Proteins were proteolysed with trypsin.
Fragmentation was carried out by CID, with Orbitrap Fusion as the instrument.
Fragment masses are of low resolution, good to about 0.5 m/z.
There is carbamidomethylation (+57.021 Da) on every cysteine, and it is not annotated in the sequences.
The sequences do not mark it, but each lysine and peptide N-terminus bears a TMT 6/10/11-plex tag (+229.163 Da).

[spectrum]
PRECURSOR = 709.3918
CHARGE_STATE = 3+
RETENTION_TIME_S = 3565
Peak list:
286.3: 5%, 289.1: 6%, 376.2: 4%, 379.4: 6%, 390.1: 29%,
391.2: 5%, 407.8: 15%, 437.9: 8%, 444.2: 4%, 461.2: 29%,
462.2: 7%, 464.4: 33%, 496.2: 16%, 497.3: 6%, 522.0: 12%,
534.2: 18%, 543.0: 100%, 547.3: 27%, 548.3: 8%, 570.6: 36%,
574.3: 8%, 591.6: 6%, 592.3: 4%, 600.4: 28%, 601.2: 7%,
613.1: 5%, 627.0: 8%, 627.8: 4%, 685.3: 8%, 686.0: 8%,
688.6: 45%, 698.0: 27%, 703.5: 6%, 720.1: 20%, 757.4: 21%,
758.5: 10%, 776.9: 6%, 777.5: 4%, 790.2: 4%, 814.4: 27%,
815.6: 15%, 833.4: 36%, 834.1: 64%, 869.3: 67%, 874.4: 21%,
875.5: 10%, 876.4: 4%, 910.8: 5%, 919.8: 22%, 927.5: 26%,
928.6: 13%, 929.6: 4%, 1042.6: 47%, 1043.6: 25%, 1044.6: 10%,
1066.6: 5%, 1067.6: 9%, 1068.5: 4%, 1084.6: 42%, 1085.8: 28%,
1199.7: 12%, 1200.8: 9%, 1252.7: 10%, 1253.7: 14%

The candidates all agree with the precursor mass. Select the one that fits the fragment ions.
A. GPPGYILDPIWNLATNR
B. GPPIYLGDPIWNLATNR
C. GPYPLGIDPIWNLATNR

GPYPLGIDPIWNLATNR, option C.

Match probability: 0.99
Assignments: y2 at 289.1; y3 at 390.1; y3 iso1 at 391.2; b6++ at 407.8; y7++ at 437.9; y4-NH3 at 444.2; y4 at 461.2; y4 iso1 at 462.2; b7++ at 464.4; b8++ at 522.0; y9++ at 543.0; b3 at 547.3; b3 iso1 at 548.3; b9++ at 570.6; y5 at 574.3; y10++ at 600.4; b10++ at 627.0; y12++ at 685.3; prec-H2O+++ at 703.5; b11++ at 720.1; b5 at 757.4; b5 iso1 at 758.5; b12++ at 776.9; b6 at 814.4; b6 iso1 at 815.6; b13++ at 833.4; b14++ at 869.3; y7 at 874.4; y7 iso1 at 875.5; b15++ at 919.8; b7 at 927.5; b7 iso1 at 928.6; b8 at 1042.6; b8 iso1 at 1043.6; y9-H2O at 1066.6; y9-NH3 at 1067.6; y9-NH3 iso1 at 1068.5; y9 at 1084.6; y9 iso1 at 1085.8; y10 at 1199.7; y10 iso1 at 1200.8; b10 at 1252.7